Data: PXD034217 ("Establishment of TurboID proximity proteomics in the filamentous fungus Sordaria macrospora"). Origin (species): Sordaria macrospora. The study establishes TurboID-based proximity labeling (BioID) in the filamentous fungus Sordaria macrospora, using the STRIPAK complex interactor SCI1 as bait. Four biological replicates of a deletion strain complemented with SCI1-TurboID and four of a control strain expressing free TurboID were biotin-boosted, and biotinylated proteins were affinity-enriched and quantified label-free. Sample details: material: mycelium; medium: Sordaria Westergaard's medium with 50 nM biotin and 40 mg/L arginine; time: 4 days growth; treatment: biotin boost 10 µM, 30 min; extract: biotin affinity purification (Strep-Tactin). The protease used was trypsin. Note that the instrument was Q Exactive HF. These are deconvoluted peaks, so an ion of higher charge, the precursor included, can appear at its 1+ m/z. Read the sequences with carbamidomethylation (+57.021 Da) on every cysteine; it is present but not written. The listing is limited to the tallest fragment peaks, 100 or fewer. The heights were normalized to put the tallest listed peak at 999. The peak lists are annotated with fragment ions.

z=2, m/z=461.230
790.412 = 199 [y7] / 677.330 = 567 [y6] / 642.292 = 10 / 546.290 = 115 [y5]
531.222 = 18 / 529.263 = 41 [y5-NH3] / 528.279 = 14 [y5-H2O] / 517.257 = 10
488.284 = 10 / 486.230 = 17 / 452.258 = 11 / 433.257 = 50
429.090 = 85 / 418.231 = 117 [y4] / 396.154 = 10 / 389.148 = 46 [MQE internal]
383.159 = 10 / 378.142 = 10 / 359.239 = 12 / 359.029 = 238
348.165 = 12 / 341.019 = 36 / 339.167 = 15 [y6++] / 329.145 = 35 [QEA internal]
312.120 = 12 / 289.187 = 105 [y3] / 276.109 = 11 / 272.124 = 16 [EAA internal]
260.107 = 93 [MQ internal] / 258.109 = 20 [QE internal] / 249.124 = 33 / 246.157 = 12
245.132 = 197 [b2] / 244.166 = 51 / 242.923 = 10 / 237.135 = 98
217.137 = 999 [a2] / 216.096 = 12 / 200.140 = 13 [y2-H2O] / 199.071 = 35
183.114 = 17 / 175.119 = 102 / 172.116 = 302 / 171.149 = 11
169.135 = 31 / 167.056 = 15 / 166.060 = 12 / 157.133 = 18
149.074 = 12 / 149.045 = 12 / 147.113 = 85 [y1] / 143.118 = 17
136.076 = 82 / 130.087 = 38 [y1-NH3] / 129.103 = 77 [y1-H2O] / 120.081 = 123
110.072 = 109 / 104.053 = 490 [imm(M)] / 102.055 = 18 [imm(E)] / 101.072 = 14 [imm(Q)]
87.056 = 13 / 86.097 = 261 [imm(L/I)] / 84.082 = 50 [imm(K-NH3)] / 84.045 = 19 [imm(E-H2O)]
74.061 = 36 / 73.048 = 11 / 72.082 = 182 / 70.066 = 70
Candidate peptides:
- MLMQEAAK (confidence 0.99)
Mods: none
Monoisotopic mass: 920.4460 Da
Bonds covered: 6 of 7
Species: Sordaria macrospora
Specificity: one end was not made by the enzyme
Stretches of unproven order: none